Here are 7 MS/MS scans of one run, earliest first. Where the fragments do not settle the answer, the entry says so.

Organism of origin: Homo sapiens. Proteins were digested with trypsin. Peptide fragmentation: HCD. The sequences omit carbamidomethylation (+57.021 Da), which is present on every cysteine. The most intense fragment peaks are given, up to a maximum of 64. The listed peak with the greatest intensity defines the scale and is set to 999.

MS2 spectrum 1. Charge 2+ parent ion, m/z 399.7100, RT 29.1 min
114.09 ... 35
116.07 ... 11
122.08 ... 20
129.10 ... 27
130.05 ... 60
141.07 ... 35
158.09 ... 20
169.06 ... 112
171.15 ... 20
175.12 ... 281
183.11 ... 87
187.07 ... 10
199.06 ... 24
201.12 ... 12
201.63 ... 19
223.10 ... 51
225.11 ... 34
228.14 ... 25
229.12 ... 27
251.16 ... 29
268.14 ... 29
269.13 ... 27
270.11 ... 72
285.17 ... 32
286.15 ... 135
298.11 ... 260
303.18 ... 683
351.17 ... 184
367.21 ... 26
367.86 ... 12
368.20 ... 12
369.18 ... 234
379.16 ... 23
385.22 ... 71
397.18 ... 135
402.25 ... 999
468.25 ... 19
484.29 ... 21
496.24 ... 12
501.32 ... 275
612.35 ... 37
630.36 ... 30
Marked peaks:
175.12: y1
303.18: y2
402.25: y3
501.32: y4
251.16: y4^2+
630.36: y5
169.06: b2
298.11: b3
397.18: b4
496.24: b5
158.09: y1-NH3
285.17: y2-H2O
286.15: y2-NH3
385.22: y3-NH3
484.29: y4-NH3
612.35: y5-H2O
379.16: b4-H2O
141.07: a2
270.11: a3
369.18: a4
468.25: a5
187.07: GE internal
201.12: EV-CO internal
228.14: VQ internal
229.12: EV internal
Putative IDs:
  (-17.03)-QGEVVQR (99%)
Mods: cyclisation to pyroglutamate on the N-terminus
Matched intensity: 84%
Bonds covered: 5 of 6

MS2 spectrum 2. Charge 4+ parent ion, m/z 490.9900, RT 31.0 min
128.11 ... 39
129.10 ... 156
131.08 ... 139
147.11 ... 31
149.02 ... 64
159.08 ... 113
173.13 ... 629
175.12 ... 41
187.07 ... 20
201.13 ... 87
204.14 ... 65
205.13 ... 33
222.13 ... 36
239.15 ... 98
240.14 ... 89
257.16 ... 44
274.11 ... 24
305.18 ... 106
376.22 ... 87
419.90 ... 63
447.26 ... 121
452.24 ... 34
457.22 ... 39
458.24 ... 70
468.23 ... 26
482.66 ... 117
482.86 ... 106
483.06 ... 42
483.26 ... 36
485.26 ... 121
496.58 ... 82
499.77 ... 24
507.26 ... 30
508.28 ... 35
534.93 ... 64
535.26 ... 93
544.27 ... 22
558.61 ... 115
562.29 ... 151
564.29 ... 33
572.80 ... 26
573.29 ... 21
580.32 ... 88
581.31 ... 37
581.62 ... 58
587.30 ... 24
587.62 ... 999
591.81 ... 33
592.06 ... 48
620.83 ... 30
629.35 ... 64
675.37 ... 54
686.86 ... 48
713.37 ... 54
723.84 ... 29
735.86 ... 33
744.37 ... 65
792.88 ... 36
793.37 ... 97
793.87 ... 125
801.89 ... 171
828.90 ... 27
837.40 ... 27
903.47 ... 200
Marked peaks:
175.12: y1
508.28: y8^2+
572.80: y9^2+
629.35: y10^2+
419.90: y10^3+
686.86: y11^2+
458.24: y11^3+
744.37: y12^2+
496.58: y12^3+
801.89: y13^2+
534.93: y13^3+
837.40: y14^2+
558.61: y14^3+
587.62: y15^3+
201.13: b2
499.77: y8-NH3^2+
564.29: y9-NH3^2+
620.83: y10-NH3^2+
735.86: y12-NH3^2+
792.88: y13-H2O^2+
793.37: y13-NH3^2+
828.90: y14-NH3^2+
173.13: a2
131.08: SA-CO internal
159.08: SA internal
187.07: AD internal
274.11: SAD internal
535.26: y13^3+ M+1
793.87: y13-NH3^2+ M+1
Putative IDs:
  SISADDDLQ(+0.98)ESSRRPQR (90%)
  SISADDDLQESSRRPQ(+0.98)R (5%)
Mods: deamidation on Q9
Matched intensity: 59%
Bonds covered: 9 of 16

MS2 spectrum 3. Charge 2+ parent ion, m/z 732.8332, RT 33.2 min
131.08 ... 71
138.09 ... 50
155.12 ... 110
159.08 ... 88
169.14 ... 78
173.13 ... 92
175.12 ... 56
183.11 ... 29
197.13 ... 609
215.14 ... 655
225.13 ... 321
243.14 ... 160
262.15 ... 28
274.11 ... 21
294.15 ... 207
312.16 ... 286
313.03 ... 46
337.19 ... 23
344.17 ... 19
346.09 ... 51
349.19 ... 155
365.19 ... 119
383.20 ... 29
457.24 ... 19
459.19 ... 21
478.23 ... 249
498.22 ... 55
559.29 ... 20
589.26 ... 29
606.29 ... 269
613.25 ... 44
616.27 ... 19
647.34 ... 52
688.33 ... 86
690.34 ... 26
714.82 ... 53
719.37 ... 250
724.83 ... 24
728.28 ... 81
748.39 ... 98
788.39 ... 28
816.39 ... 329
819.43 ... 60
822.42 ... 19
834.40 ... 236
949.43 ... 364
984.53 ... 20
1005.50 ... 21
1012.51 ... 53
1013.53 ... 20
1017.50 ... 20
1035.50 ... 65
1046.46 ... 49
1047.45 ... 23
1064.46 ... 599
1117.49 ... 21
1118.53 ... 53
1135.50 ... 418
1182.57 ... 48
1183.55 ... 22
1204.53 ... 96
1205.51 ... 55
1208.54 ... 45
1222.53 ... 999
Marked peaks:
175.12: y1
262.15: y2
349.19: y3
478.23: y4
606.29: y5
719.37: y6
834.40: y7
949.43: y8
1064.46: y9
1135.50: y10
1222.53: y11
243.14: b2
589.26: y5-NH3
816.39: y7-H2O
1117.49: y10-H2O
1205.51: y11-NH3
225.13: b2-H2O
312.16: b3-H2O
383.20: b4-H2O
498.22: b5-H2O
613.25: b6-H2O
728.28: b7-H2O
215.14: a2
131.08: SA-CO internal
159.08: SA internal
274.11: SAD internal
346.09: DDD internal
Putative IDs:
  (+42.01)-SISADDDLQESSR (99%)
Mods: acetylation on the N-terminus
Matched intensity: 71%
Bonds covered: 11 of 12

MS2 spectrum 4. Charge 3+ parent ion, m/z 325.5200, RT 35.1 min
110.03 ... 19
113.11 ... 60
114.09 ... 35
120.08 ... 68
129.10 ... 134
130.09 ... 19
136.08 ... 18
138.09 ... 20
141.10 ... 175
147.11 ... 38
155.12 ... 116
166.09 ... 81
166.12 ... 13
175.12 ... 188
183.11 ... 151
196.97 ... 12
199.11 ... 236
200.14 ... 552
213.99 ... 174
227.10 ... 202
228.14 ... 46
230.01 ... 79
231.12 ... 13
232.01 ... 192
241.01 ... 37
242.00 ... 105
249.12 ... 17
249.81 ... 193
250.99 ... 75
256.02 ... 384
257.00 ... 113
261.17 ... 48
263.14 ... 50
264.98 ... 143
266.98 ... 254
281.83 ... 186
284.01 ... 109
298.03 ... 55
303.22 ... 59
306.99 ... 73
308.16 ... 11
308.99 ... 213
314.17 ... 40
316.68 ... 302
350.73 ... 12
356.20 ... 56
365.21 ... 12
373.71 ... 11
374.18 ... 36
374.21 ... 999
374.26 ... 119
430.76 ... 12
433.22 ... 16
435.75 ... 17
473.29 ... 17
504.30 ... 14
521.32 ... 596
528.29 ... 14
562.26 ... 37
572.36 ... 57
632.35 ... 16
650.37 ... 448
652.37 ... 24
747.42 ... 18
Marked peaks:
175.12: y1
303.22: y2
374.26: y3
521.32: y4
261.17: y4^2+
650.37: y5
747.42: y6
374.21: y6^2+
249.81: y6^3+
228.14: b2
504.30: y4-NH3
632.35: y5-H2O
316.68: y5-H2O^2+
365.21: y6-H2O^2+
129.10: a1
200.14: a2
199.11: PE-CO internal
227.10: PE internal
120.08: immonium F
Putative IDs:
  (+43.01)-LAPEFAKR (99%)
Mods: carbamylation on the N-terminus
Matched intensity: 56%
Bonds covered: 6 of 7

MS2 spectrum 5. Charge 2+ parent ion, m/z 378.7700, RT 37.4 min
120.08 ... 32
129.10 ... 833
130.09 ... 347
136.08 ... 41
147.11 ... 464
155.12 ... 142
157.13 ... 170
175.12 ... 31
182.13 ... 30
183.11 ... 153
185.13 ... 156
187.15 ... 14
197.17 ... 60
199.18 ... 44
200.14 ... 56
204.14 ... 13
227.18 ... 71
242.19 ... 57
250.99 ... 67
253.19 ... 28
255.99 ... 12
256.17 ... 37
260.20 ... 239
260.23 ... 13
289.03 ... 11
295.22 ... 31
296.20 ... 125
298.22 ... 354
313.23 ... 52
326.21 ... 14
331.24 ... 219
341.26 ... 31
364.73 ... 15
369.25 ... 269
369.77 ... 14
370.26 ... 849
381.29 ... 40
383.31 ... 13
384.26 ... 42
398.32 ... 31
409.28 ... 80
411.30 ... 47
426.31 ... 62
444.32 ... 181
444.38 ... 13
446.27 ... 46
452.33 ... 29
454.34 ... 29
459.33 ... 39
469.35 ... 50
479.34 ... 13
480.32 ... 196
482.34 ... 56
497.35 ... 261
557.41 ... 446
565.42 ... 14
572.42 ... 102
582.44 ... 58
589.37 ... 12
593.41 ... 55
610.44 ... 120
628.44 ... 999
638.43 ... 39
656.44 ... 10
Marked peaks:
147.11: y1
260.20: y2
331.24: y3
444.32: y4
557.41: y5
628.44: y6
200.14: b2
313.23: b3
426.31: b4
497.35: b5
610.44: b6
129.10: y1-H2O
130.09: y1-NH3
242.19: y2-H2O
182.13: b2-H2O
183.11: b2-NH3
295.22: b3-H2O
296.20: b3-NH3
409.28: b4-NH3
479.34: b5-H2O
480.32: b5-NH3
593.41: b6-NH3
398.32: a4
469.35: a5
582.44: a6
369.77: prec-H2O^2+
370.26: prec-NH3^2+
157.13: AL-CO internal
185.13: AL internal
199.18: LL-CO internal
227.18: LL internal
298.22: ALL internal
369.25: ALLA internal
411.30: LLAL internal
Putative IDs:
  KALLALK (75%)
  KALIALK (15%)

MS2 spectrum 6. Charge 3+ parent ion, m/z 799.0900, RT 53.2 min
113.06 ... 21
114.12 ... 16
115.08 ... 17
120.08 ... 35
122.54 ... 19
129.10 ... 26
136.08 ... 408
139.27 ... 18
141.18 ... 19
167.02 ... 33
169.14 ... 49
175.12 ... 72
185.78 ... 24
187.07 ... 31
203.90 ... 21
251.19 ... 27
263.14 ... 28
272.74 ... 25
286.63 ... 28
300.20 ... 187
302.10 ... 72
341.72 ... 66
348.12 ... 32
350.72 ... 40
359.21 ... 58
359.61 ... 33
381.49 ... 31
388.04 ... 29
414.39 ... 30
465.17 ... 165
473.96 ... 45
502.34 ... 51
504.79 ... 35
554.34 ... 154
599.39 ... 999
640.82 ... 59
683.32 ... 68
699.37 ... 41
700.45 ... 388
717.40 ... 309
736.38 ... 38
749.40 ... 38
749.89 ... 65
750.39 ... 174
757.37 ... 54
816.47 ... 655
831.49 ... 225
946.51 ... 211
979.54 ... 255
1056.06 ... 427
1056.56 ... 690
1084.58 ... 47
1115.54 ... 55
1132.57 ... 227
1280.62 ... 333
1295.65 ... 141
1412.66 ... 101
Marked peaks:
175.12: y1
502.34: y4
599.39: y5
300.20: y5^2+
700.45: y6
350.72: y6^2+
831.49: y7
946.51: y8
1295.65: y11
341.72: y6-H2O^2+
1115.54: y10-NH3
187.07: GE internal
263.14: YV internal
302.10: GED internal
465.17: YGED internal
136.08: immonium Y
Putative IDs:
  APRKGNTLYVYGEDMTPTLLR (90%)
Mods: none
Matched intensity: 42%
Bonds covered: 7 of 20

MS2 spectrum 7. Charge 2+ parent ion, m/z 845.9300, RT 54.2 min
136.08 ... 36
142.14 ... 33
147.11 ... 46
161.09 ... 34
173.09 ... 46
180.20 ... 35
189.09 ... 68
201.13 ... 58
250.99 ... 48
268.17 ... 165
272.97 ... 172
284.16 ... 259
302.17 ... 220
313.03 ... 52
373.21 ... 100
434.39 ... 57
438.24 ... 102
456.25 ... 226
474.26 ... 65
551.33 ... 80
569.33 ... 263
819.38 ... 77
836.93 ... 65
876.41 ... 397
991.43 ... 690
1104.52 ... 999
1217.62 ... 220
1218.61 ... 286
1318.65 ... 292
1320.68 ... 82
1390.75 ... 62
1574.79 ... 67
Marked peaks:
147.11: y1
819.38: y7
876.41: y8
991.43: y9
1104.52: y10
1318.65: y12
189.09: b2
302.17: b3
373.21: b4
474.26: b5
284.16: b3-H2O
456.25: b5-H2O
569.33: b6-H2O
161.09: a2
836.93: prec-H2O^2+
173.09: AT internal
201.13: SL internal
Putative IDs:
  TSLATILDGGEEN(+0.98)LEK (99%)
Mods: deamidation on N13
Matched intensity: 72%
Bonds covered: 9 of 15